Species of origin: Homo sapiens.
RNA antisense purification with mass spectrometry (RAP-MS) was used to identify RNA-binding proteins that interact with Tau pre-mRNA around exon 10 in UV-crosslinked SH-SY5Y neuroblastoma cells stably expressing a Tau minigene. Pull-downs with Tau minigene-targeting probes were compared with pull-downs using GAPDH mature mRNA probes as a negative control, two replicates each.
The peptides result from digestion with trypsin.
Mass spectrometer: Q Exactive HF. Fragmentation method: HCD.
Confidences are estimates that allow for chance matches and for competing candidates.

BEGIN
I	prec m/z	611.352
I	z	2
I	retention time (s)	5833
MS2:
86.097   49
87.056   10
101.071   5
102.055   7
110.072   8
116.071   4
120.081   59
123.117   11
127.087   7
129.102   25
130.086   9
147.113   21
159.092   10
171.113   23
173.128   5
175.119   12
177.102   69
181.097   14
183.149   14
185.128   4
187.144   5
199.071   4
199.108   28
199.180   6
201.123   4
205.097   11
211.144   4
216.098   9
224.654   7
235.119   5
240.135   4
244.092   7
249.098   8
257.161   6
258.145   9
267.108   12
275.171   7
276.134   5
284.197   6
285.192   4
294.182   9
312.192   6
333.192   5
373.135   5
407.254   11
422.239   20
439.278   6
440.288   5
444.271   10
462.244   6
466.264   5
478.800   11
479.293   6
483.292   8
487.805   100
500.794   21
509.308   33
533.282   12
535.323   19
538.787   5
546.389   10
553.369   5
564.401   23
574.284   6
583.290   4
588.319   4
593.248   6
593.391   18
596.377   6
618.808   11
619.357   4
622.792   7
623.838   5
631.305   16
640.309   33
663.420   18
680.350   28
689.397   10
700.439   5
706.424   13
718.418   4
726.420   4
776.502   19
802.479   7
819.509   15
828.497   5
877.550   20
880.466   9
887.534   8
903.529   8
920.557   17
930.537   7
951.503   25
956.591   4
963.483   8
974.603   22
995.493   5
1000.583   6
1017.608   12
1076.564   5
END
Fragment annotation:
147.113  y1
275.171  y2
422.239  y3
535.323  y4
706.424  y5
819.509  y6
920.557  y7
1017.608  y8
509.308  y8++
205.097  b2
129.102  y1-H2O
130.086  y1-NH3
257.161  y2-H2O
258.145  y2-NH3
689.397  y5-NH3
802.479  y6-NH3
903.529  y7-NH3
1000.583  y8-NH3
500.794  y8-NH3++
177.102  a2
294.182  PTI-H2O internal
312.192  PTI internal
483.292  PTIK[Carbamyl] internal
596.377  PTIK[Carbamyl]I internal
86.097  immonium L/I
101.071  immonium Q
120.081  immonium F
Possible sequences: {"GFPTIK[Carbamyl]IFQK": 0.90}
Modified residues: carbamylation on K6
Theoretical neutral mass: 1220.6917 Da
Backbone bonds with an ion: 8 of 9
Organism: Homo sapiens
Measured neutral mass: 1220.689 Da
Residues the ladder does not order: G1-F2